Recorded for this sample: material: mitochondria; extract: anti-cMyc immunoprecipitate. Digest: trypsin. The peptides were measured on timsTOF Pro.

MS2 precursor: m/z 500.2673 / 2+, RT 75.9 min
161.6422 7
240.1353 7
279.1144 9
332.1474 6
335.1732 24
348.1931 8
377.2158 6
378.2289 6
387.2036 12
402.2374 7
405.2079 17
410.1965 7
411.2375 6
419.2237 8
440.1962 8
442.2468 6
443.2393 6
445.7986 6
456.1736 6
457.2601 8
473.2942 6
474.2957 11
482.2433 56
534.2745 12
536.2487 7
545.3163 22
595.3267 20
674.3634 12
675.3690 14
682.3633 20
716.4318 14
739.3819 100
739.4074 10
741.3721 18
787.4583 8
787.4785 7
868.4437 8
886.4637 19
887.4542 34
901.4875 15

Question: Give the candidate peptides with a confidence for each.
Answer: IFGSIFMGK (very strong, 99%)

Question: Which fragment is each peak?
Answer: 279.1144 = FM internal, 335.1732 = y3, 348.1931 = SIF internal, 377.2158 = a4, 387.2036 = b4-H2O, 405.2079 = b4, 482.2433 = y4, 595.3267 = y5, 682.3633 = y6, 739.3819 = y7, 868.4437 = y8-H2O, 886.4637 = y8

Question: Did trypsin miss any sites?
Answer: Missed cleavages: none.

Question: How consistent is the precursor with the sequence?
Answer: From the calculated m/z, 500.2702, an error of -5.9 ppm follows.